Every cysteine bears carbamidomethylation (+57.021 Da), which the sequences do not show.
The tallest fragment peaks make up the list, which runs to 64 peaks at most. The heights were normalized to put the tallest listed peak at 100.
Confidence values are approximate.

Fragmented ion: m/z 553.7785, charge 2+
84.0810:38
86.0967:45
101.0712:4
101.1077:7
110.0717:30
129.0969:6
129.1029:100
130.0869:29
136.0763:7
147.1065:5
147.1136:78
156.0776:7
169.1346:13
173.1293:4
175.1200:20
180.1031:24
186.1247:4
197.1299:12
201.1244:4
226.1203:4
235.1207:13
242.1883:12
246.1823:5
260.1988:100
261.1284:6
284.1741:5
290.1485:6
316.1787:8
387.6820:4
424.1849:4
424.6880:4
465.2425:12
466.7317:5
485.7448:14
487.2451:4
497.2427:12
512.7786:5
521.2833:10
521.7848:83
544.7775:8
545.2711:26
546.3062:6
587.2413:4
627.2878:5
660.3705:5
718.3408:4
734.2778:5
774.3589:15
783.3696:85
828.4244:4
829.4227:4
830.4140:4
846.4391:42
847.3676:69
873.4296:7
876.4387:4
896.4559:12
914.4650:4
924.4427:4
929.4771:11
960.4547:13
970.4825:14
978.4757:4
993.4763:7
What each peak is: y2 = 260.1988; y1-H2O = 129.1029; b7-CH4SO = 783.3696; p-CH4SO²⁺ = 521.7848; y1 = 147.1136; b7 = 847.3676; imm. L/I = 86.0967; y7 = 846.4391; imm. K-NH3 = 84.0810; y1-NH3 = 130.0869; p-NH3²⁺ = 545.2711; b8 = 960.4547; b8-CH4SO = 896.4559; y8²⁺ = 497.2427; y2-H2O = 242.1883; y8-CH4SO²⁺ = 465.2425; b2-CH4SO = 197.1299; y8-CH4SO = 929.4771; p-H2O²⁺ = 544.7775; imm. K = 101.1077; y8 = 993.4763; b2 = 261.1284; y5 = 660.3705; y4-NH3 = 487.2451; y7-H2O+i = 829.4227; y7-H2O = 828.4244; b7²⁺ = 424.1849
Peptide: LM[Oxidation]GEREDLK [0.99]
Molecular formula: C45H79N13O17S | Calculated monoisotopic mass: 1105.5438 Da | Error: -1.2 ppm | Bond coverage: 5 of 8 | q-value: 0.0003 | Observed mass: 1105.542 Da | Stretches of unproven order: G3-E4, R5-D7
Probably mixed in: HPVFHAEDR (2+, m/z 554.27): y1 = 175.1200; b2 = 235.1207; y2 = 290.1485; y5 = 627.2878; y6 = 774.3589; y7 = 873.4296; y8 = 970.4825

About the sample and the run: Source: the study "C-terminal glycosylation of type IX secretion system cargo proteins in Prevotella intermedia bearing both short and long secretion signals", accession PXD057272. The origin of the sample is Prevotella intermedia ATCC 25611 = DSM 20706. The sample: strain: ATCC 25611; medium: brain-heart infusion and tryptic soy broth with hemin, vitamin K and cysteine; time: 24 h growth. The protease here was trypsin. Spectra from Orbitrap Fusion Lumos.